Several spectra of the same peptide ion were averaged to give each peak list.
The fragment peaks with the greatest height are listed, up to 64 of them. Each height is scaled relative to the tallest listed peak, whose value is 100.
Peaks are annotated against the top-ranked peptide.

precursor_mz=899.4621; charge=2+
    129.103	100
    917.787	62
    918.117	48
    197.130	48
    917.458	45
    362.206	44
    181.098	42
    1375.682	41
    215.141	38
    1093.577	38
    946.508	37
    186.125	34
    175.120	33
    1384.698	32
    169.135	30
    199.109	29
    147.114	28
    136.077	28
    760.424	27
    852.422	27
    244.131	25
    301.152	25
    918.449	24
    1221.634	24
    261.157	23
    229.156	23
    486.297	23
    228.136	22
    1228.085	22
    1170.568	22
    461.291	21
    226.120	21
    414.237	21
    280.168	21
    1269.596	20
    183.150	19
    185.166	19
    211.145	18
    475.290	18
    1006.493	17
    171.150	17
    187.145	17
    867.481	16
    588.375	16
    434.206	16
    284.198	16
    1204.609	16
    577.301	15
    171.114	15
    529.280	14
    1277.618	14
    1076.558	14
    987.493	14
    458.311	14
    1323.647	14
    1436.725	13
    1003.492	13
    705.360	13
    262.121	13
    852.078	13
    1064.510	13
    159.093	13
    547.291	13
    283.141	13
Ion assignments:
y1-H2O: 129.103
Y immonium: 136.077
y1: 147.114
W immonium: 159.093
b2: 186.125
y2-NH3: 244.131
y2: 261.157
b3-H2O: 283.141
b3: 301.152
y3: 362.206
b4: 414.237
y4: 475.290
y9^2: 547.291
b5: 577.301
y5: 588.375
b6: 705.360
y7: 760.424
b7: 852.422
y8: 946.508
y9: 1093.577
y10-NH3: 1204.609
y10: 1221.634
b11: 1323.647
y11: 1384.698
b12: 1436.725
Top candidate: GKDLYQFWGDIITNK
Certainty: 99%
PTMs: none
Formula: C84H124N20O24
Theoretical neutral mass: 1796.9097 Da
Intensity explained: 41%
Species: Escherichia coli
Order not fixed by the main ion series: G1-K2, G9-D10

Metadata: The sample under study is from Escherichia coli. The fragmentation method was HCD.